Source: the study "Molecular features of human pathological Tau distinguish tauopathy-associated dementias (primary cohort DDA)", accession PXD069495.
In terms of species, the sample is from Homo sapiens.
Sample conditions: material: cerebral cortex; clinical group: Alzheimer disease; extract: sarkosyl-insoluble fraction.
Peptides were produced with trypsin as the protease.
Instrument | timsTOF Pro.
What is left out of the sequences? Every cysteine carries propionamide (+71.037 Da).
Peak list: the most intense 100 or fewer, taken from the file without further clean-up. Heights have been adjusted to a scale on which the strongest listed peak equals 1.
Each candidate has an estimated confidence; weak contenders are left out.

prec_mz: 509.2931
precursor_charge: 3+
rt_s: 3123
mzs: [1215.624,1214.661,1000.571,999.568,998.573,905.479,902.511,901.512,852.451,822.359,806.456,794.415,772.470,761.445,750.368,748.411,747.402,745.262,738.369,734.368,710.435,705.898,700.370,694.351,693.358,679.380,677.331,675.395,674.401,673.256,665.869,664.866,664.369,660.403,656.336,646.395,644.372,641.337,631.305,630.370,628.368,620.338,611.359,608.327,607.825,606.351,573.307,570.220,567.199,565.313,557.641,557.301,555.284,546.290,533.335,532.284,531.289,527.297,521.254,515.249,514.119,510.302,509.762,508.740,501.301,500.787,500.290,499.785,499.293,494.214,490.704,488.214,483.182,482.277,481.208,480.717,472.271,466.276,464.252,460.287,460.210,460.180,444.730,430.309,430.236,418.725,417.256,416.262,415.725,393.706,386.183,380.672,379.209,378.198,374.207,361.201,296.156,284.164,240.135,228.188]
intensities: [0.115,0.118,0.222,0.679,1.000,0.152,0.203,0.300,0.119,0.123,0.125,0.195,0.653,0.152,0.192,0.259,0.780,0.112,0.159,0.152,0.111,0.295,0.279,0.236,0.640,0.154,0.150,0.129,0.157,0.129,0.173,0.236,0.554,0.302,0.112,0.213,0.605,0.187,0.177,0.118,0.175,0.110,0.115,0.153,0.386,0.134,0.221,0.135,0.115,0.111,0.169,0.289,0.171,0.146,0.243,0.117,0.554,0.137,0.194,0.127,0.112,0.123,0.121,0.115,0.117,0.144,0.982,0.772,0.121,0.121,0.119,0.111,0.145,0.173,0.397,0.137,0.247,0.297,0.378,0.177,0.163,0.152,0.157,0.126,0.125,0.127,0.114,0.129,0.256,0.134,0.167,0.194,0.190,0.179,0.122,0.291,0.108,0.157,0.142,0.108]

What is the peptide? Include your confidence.
VVITDPEKLDQIR
Match confidence: 99%

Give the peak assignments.
416.262 [y3] | 531.289 [y4] | 644.372 [y5] | 772.470 [y6] | 901.512 [y7] | 998.573 [y8] | 499.785 [y8++] | 557.301 [y9++] | 607.825 [y10++] | 664.369 [y11++] | 608.327 [y10++ M+1] | 664.866 [y11++ M+1] | 902.511 [y7 M+1] | 999.568 [y8 M+1] | 1000.571 [y8 M+2]

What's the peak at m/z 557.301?
You are looking at y9++ at m/z 557.301, which corresponds to the last 9 residues (DPEKLDQIR), charge 2+.

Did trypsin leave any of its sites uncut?
1 missed: after K8.